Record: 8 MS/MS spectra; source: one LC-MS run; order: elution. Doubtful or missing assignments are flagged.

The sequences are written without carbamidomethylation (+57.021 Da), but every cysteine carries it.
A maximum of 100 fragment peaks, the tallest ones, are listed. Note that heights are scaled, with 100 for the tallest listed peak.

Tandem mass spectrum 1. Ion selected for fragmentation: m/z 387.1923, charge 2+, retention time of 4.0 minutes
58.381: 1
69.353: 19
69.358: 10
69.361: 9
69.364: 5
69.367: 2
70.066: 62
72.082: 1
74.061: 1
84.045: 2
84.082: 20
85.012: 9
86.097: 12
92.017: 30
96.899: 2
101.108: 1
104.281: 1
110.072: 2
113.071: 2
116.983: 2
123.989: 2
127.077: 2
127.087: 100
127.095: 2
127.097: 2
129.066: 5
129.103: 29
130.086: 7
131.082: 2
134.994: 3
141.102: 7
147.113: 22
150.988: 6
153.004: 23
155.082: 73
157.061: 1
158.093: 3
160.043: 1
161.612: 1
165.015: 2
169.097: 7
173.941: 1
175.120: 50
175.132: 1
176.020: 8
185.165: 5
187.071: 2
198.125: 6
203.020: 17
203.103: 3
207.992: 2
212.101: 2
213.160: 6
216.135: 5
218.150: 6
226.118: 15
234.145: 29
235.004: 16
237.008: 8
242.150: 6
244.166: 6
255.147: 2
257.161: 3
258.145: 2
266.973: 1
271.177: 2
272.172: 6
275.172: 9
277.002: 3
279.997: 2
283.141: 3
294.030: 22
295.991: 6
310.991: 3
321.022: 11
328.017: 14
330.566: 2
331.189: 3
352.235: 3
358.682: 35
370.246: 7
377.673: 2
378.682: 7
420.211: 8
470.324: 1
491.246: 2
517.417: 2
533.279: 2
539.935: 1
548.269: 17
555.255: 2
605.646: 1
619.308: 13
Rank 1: GPQESQK
Estimated confidence: 60%
What each peak is: 70.066 = imm(P), 84.045 = imm(E-H2O), 84.082 = imm(K-NH3), 101.108 = imm(K), 127.087 = a2, 129.103 = y1-H2O, 130.086 = y1-NH3, 147.113 = y1, 155.082 = b2, 255.147 = a3, 257.161 = y2-H2O, 258.145 = y2-NH3, 275.172 = y2, 283.141 = b3, 358.682 = y6^2+, 378.682 = parent-NH3^2+, 491.246 = y4, 619.308 = y5

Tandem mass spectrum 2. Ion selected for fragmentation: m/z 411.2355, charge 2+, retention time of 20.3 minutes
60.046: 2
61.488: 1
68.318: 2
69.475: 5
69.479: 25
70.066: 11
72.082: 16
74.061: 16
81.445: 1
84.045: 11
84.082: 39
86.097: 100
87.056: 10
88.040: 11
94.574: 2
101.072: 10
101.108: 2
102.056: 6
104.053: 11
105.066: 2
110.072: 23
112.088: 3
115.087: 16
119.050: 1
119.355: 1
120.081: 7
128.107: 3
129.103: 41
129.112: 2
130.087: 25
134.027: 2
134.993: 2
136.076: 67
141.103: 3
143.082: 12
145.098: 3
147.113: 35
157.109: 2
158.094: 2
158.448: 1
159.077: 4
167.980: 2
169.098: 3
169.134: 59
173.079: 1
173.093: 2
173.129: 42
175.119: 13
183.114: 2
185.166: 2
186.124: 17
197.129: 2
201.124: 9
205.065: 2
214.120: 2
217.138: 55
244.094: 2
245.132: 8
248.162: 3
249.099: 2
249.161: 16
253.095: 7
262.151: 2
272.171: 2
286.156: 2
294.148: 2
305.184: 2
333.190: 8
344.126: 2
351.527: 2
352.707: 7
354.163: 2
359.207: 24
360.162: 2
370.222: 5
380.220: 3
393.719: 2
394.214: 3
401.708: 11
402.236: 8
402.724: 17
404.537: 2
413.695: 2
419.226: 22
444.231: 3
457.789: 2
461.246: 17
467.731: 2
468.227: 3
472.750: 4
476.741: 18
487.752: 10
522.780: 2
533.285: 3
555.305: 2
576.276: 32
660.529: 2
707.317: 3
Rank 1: no peptide assigned

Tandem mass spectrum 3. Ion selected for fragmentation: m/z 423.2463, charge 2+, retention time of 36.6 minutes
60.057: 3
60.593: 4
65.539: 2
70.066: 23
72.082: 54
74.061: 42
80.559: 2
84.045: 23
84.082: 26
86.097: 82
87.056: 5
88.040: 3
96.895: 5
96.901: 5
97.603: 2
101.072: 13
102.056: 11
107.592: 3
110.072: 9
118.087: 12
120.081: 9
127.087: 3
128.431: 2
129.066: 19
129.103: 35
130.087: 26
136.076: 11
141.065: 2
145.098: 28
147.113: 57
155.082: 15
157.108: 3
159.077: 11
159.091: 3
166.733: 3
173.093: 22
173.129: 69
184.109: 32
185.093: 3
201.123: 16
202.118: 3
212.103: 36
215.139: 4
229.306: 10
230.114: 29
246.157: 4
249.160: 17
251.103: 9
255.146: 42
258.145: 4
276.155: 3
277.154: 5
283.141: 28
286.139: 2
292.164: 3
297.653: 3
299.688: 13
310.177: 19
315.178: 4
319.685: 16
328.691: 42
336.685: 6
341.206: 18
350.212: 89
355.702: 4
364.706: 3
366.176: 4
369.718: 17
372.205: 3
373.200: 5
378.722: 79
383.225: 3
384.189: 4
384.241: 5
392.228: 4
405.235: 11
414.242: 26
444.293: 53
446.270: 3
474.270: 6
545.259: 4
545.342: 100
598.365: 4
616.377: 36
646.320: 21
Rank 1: TQALVWK
Estimated confidence: 35%
What each peak is: 72.082 = imm(V), 74.061 = a1, 84.045 = imm(Q-NH3), 84.082 = imm(K-NH3), 86.097 = imm(L/I), 101.072 = imm(Q), 129.103 = y1-H2O, 130.087 = y1-NH3, 147.113 = y1, 159.091 = imm(W), 202.118 = a2, 212.103 = b2-H2O, 230.114 = b2, 283.141 = b3-H2O, 414.242 = b4, 545.342 = y4, 616.377 = y5

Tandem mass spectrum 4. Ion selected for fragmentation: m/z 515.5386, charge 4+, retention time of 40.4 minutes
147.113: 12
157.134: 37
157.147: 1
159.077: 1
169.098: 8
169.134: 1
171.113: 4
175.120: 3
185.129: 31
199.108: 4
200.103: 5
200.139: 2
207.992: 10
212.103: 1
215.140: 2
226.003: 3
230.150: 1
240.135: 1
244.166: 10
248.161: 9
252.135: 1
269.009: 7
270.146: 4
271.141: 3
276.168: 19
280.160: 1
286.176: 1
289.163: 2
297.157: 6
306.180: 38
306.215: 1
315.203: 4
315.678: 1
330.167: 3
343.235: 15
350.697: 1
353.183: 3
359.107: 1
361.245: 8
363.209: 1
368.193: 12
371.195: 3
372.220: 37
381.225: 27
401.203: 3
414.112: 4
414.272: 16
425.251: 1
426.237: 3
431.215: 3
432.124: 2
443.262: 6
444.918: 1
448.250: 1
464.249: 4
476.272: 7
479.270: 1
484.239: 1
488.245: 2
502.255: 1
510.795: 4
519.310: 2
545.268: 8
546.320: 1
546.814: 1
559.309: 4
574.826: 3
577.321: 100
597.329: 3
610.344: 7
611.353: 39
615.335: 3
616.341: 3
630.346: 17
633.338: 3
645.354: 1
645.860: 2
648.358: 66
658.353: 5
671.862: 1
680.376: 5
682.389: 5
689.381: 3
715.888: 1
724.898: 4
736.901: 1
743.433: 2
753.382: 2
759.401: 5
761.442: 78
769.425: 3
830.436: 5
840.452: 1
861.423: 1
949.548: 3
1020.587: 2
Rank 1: no confident match

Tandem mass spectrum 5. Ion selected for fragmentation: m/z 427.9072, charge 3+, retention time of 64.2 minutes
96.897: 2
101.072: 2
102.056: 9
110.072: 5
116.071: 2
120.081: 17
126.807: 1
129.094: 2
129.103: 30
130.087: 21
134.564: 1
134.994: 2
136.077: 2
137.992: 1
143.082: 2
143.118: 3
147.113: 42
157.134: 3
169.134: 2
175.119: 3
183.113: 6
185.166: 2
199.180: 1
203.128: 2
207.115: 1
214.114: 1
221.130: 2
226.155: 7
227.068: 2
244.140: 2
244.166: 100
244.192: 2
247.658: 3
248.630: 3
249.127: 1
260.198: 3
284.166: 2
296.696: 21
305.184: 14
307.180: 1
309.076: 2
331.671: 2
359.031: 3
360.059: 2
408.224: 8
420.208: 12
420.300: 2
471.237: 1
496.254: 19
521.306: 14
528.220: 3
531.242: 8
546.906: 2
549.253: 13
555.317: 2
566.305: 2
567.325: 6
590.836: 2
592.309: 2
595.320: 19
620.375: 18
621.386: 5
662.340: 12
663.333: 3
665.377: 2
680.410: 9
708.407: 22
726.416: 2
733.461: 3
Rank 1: unidentified

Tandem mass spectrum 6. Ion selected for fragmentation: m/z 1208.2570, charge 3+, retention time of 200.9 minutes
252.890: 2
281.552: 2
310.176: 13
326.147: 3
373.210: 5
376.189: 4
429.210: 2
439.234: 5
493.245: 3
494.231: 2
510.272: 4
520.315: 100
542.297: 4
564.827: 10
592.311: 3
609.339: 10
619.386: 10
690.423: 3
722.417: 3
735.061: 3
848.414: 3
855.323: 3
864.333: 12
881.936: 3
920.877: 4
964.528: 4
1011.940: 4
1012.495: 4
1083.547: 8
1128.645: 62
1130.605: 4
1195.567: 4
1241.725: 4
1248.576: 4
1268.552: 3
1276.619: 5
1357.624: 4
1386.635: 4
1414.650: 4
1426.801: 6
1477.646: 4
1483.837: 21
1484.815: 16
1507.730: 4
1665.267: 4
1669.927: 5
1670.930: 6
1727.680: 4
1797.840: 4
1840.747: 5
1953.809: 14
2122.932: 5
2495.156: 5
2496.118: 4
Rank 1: unknown

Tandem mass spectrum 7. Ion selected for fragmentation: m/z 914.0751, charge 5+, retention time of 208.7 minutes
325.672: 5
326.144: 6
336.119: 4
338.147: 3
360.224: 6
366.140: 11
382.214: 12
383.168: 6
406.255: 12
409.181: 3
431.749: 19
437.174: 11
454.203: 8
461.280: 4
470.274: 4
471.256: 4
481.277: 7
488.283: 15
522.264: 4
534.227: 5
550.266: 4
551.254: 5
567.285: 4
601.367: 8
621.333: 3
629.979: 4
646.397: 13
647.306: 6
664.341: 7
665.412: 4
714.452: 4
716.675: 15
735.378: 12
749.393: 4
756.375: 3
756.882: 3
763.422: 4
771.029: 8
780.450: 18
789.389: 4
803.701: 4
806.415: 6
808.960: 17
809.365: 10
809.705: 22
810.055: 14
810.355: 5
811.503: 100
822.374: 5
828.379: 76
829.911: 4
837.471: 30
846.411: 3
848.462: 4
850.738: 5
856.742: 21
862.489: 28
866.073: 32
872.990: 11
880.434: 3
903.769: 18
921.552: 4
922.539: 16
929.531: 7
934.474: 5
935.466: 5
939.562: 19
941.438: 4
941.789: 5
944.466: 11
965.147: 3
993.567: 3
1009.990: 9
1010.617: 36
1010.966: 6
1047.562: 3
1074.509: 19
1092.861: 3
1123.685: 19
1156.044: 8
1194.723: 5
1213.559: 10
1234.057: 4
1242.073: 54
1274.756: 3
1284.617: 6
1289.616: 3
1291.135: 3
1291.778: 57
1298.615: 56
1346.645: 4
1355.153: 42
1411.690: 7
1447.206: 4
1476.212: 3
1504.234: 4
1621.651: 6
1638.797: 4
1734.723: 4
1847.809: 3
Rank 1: no confident match

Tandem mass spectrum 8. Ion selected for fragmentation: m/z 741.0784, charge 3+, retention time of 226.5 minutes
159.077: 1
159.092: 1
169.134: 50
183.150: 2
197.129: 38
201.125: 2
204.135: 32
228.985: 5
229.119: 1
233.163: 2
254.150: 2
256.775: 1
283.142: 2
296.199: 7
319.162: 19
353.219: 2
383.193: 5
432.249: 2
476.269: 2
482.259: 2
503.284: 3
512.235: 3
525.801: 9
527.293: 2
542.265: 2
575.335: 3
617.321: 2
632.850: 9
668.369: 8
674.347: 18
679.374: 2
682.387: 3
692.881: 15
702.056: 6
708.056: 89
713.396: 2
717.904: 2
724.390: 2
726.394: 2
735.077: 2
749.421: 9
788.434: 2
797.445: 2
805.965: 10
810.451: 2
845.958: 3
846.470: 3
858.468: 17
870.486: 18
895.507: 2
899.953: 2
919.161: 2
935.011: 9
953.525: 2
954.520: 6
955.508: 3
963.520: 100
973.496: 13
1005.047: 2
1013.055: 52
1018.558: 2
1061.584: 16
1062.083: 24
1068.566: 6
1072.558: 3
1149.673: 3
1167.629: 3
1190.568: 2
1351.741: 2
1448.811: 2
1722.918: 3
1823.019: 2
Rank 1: not identified

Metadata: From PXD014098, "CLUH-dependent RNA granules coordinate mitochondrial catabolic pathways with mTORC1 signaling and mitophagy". The sample analysed here came from Mus musculus. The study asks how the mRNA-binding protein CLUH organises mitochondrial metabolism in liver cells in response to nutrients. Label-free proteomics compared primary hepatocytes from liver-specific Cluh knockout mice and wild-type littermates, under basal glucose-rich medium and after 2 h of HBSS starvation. Sample conditions: material: primary hepatocytes; genotype: liver-specific Cluh knockout. Enzyme used for proteolysis: trypsin. Instrument: Q Exactive; fragmentation: HCD.